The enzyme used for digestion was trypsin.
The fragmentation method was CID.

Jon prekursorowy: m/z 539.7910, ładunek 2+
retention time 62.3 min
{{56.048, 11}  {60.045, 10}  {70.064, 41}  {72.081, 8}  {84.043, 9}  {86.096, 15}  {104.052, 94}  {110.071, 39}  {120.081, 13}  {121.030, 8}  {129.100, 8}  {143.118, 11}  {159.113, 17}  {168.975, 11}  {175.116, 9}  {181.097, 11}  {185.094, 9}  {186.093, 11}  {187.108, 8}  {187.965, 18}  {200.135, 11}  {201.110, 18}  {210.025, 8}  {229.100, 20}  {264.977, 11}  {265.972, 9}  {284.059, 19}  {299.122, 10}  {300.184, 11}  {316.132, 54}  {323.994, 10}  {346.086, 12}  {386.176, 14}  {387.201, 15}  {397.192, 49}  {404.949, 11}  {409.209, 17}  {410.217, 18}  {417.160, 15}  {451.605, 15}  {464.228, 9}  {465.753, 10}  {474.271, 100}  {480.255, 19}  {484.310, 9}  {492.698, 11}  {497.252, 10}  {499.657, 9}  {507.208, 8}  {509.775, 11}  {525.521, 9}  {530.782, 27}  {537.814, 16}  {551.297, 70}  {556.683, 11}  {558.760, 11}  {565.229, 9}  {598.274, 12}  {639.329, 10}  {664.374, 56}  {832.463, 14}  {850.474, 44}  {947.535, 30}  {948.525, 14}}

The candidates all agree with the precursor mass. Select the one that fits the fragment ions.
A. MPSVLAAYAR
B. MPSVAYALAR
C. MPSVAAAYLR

Option A. b and y ions that find a matching peak: 9 for A, 7 for B and 7 for C.

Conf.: secure
Assigned peaks:
175.116: y1
480.255: y4
551.297: y5
664.374: y6
850.474: y8
947.535: y9
474.271: y9(2+)
229.100: b2
316.132: b3
832.463: y8-H2O
465.753: y9-NH3(2+)
397.192: b4-H2O
530.782: p-H2O(2+)
159.113: internal SV-CO
185.094: internal PS
187.108: internal SV
60.045: imm(S)
70.064: imm(P)
72.081: imm(V)
86.096: imm(L/I)
104.052: imm(M)